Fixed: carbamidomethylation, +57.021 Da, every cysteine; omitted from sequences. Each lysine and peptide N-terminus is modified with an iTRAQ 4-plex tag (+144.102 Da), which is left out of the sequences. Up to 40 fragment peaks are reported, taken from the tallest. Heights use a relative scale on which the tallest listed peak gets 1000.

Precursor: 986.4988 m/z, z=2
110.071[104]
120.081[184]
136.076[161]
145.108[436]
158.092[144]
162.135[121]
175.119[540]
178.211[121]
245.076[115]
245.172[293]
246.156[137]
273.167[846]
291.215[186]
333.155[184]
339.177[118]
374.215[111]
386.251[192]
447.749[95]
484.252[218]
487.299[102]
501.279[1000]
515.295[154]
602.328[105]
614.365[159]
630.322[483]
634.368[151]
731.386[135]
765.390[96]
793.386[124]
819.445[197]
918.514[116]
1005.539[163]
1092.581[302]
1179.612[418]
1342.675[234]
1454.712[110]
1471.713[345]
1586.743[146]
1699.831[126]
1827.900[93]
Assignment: QLDEYSSSVANFLQAR - 0.99
Modifications: only the fixed ones; Formula: C83[13C]3H134N23[15N]O29; Monoisotopic mass: 1970.9820 Da; Precursor error: +0.6 ppm; Matched intensity: 86%; Bonds covered: 14 of 15; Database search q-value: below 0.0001; Species: Mus musculus; Observed mass: 1970.983 Da; Order taken from the database: A10-N11
Interpreted peaks: 501.28 b3, 273.17 b1, 175.12 y1, 630.32 b4, 145.11 cleaved tag, 1179.61 y11, 1471.71 y13, 1092.58 y10, 245.17 a1, 1342.68 y12, 484.25 b3-NH3, 819.45 y7, 386.25 b2, 333.16 internal ANF, 120.08 immonium F, 1005.54 y9, 136.08 immonium Y, 634.37 y5, 1586.74 y14, 158.09 y1-NH3, 246.16 y2, 731.39 y6-NH3, 1699.83 y15, 793.39 b5, 918.51 y8, 245.08 internal DE, 374.22 y3, 602.33 a4, 487.30 y4, 765.39 a5

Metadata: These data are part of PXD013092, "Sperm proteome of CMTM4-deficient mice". Sample source (organism): Mus musculus. Sample details: material: sperm; itraq mix: Cmtm4 knockout and wild type. Digestion enzyme: trypsin. MS instrument: Q Exactive.